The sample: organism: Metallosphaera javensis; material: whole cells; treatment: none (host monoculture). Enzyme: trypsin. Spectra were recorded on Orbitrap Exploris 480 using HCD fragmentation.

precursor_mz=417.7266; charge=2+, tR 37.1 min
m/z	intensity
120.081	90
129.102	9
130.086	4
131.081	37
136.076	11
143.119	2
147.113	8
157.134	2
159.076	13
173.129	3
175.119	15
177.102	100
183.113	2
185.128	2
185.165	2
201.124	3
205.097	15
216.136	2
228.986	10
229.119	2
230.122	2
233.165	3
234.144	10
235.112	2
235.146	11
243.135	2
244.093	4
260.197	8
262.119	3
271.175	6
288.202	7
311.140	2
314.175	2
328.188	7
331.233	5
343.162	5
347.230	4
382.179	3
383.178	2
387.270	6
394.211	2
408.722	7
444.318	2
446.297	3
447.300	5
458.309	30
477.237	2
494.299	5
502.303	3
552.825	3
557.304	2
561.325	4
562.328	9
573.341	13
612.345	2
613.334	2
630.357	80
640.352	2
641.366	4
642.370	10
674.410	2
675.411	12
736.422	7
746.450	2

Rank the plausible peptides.
GFGDAVLR
Reliability: confident

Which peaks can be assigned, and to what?
120.08: Imm-F, 175.12: y1, 177.10: a2, 205.10: b2, 244.09: int. GDA, 262.12: b3, 271.18: y2-NH3, 288.20: y2, 343.16: int. GDAV, 387.27: y3, 408.72: precursor-H2O 2+, 458.31: y4, 573.34: y5, 612.35: y6-H2O, 613.33: y6-NH3, 630.36: y6

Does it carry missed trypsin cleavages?
Count: 0.

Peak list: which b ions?
b2 and b3.

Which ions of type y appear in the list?
y1, y2, y3, y4, y5 and y6.

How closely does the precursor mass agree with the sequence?
m/z (calc) = 417.7271; error = -1.1 ppm.